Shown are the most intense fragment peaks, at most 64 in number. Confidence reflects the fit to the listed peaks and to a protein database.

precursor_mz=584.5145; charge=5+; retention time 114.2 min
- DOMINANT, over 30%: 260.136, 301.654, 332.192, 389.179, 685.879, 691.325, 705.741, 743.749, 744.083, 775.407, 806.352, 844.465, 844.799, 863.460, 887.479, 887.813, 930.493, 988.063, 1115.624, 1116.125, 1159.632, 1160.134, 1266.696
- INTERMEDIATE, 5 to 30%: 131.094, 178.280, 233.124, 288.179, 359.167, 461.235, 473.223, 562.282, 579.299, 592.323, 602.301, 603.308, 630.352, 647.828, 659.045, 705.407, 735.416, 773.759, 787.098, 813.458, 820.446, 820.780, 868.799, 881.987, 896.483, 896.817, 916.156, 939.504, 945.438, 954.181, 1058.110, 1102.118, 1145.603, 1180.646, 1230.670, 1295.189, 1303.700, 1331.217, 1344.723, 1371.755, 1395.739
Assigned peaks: 131.09 is z1, 233.12 is c2, 260.14 is z2, 301.65 is z5++, 332.19 is c3, 359.17 is z6++, 389.18 is z3, 461.24 is c4, 473.22 is z8++, 562.28 is c5, 579.30 is z10++, 592.32 is z16+++, 602.30 is z5, 603.31 is z5+H, 647.83 is z11++, 659.05 is c18+++, 685.88 is c12++, 691.33 is c6, 705.41 is z19+++, 705.74 is z19+++ isotope, 743.75 is z20+++, 744.08 is z20+++ isotope, 775.41 is z14++, 806.35 is c7, 813.46 is c15++, 820.45 is z22+++, 820.78 is z22+++ isotope, 844.47 is c23+++, 844.80 is c23+++ isotope, 863.46 is z23+++, 881.99 is c16++, 887.48 is c24+++, 887.81 is c24+++ isotope, 896.48 is z24+++, 896.82 is z24+++ isotope, 930.49 is c25+++, 945.44 is z8, 988.06 is c18++, 1102.12 is c20++, 1145.60 is c10, 1159.63 is c21++, 1160.13 is c21++ isotope
Peptide call: SQVETEDLILKPGVVHVIDIDRGEEK 0.99
PTMs: none
Chemical formula: C127H212N34O44
Error: -1.2 ppm
Share of listed intensity explained: 79%
Cleavages seen: 16 of 25
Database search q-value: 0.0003
Protein: Aquaporin-4 (Aqp4, P55088)
Residues whose order the peaks leave open: S1-Q2, K11-P12, G13-V15, V17-I18, D19-I20, R22-G23

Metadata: Organism(s): Mus musculus. Recorded for this sample: material: hippocampal synaptosomes; treatment: DSSO cross-linking. Digestion of the proteins employed trypsin. The instrument was LTQ Orbitrap, and the fragmentation method was ETD.